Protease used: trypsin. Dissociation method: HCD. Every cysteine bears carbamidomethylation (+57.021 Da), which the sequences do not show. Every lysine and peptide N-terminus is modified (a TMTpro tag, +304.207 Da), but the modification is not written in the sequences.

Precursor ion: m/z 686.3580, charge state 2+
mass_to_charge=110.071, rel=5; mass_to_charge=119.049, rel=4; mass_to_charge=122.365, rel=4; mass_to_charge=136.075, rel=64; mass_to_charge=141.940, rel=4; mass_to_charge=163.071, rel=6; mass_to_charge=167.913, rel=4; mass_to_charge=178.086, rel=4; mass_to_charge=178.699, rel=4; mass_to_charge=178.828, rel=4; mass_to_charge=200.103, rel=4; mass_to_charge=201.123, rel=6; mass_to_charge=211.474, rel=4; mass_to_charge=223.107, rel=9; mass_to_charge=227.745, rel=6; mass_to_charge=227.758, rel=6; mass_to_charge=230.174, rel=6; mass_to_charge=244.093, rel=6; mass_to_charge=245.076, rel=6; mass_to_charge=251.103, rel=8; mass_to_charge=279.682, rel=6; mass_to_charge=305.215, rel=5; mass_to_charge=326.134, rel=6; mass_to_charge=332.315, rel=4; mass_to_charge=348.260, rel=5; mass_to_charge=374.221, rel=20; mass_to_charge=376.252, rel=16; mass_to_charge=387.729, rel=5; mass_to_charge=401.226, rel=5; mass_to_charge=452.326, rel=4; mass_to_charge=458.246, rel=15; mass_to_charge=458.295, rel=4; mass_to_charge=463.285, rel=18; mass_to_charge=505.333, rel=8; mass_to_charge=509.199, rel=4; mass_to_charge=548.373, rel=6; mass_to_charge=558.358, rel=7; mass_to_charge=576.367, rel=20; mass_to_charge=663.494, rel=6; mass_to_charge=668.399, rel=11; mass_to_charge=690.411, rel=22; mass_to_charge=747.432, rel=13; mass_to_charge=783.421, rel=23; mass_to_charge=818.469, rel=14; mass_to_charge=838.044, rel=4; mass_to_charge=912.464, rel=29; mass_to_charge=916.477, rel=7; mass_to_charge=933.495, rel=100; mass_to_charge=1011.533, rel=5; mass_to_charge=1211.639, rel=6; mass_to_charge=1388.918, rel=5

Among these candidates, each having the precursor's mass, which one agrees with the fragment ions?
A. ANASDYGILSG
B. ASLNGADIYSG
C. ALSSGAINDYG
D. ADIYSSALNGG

Answer B: ASLNGADIYSG. Ion matches (b and y): 2 for A, 9 for B, 2 for C and 1 for D.

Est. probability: 0.99
Identified fragments: Y immonium at 136.075 | y(2) at 163.071 | int SL at 201.123 | int YS-CO at 223.107 | int GAD at 244.093 | int YS at 251.103 | tag ion at 305.215 | y(3) at 326.134 | a(1) at 348.260 | b(1) at 376.252 | b(2) at 463.285 | a(3) at 548.373 | b(3)-H2O at 558.358 | b(3) at 576.367 | b(4) at 690.411 | b(5) at 747.432 | b(6) at 818.469 | b(7)-NH3 at 916.477 | b(7) at 933.495